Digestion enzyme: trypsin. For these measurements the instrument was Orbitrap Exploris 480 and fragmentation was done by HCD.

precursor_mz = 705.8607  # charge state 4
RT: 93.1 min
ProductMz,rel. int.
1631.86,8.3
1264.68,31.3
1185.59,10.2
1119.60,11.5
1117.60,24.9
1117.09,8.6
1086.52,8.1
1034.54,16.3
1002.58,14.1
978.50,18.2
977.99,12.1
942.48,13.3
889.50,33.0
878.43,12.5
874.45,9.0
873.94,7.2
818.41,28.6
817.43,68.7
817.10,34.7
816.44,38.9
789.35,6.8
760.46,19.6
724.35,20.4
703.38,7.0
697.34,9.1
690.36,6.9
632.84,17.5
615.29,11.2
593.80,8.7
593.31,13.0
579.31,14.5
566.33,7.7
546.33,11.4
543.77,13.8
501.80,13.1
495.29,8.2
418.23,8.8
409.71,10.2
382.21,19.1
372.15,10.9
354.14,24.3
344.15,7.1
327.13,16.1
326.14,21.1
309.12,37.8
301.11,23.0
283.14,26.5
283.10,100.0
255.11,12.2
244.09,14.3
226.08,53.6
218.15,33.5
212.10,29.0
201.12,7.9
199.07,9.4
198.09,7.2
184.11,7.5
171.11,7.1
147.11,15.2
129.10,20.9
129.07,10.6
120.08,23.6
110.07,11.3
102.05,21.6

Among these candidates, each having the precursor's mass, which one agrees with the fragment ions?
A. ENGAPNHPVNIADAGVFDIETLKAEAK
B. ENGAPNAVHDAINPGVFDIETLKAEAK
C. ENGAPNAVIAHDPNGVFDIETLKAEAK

C. Match counts for b and y ions: 16 for A, 19 for B and 22 for C.

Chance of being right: 99%
Fragment ions: 147.11 (y1) | 218.15 (y2) | 418.23 (y4) | 546.33 (y5) | 760.46 (y7) | 889.50 (y8) | 1002.58 (y9) | 501.80 (y9^2) | 1117.60 (y10) | 1264.68 (y11) | 632.84 (y11^2) | 1631.86 (y15) | 816.44 (y15^2) | 873.94 (y16^2) | 942.48 (y17^2) | 977.99 (y18^2) | 1034.54 (y19^2) | 1119.60 (y21^2) | 817.10 (y23^3) | 244.09 (b2) | 301.11 (b3) | 372.15 (b4) | 129.10 (y1-H2O) | 201.12 (y2-NH3) | 226.08 (b2-H2O) | 283.10 (b3-H2O) | 354.14 (b4-H2O) | 102.05 (a1) | 344.15 (a4) | 129.07 (int GA) | 171.11 (int AV) | 184.11 (int PN-CO) | 212.10 (int PN) | 283.14 (int APN) | 327.13 (int DPN) | 382.21 (int PNAV) | 495.29 (int PNAVI) | 566.33 (int PNAVIA) | 110.07 (immonium H) | 120.08 (immonium F) | 817.43 (y23^3+i) | 978.50 (y18^2+i)